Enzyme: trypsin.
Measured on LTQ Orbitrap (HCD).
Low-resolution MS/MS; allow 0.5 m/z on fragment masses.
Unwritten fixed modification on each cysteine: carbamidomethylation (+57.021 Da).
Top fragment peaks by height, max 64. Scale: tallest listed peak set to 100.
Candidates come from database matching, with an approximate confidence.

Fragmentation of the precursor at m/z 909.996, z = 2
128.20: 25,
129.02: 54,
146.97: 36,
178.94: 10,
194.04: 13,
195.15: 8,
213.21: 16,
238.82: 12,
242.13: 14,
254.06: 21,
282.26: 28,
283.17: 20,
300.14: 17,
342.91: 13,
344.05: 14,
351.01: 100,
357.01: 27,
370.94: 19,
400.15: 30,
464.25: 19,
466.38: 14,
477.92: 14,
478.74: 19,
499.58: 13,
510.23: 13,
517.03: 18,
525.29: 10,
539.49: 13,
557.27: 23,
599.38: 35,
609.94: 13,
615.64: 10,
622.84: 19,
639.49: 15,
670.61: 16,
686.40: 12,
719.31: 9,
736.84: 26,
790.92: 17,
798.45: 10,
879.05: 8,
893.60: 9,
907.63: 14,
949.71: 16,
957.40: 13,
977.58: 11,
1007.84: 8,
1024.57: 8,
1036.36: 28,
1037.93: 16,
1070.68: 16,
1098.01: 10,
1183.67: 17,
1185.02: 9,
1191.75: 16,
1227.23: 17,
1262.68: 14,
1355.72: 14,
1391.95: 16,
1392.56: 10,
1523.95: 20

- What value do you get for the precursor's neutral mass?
  It is 1817.977 Da, since (m/z − 1.00728) × 2 gives that value.

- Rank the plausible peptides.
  {"GELKELLSAELGDIFGK": "99%"}

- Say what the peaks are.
  129.02 y(1)-H2O+ | 146.97 y(1)+ | 282.26 b(3)-H2O+ | 300.14 b(3)+ | 351.01 y(3)+ | 400.15 a(4)+ | 464.25 y(4)+ | 557.27 b(5)+ | 949.71 y(9)+ | 1036.36 y(10)+ | 1070.68 b(10)+ | 1183.67 b(11)+ | 1262.68 y(12)+ | 1355.72 b(13)+ | 1391.95 y(13)+

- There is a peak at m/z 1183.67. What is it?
  m/z 1183.67 is due to b(11)+, that is, the first 11 residues (GELKELLSAEL), charge 1+.

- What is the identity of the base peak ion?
  m/z 351.01: y(3)+, the last 3 residues (FGK), charge 1+.

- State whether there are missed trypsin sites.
  Total missed: 1 (after K4).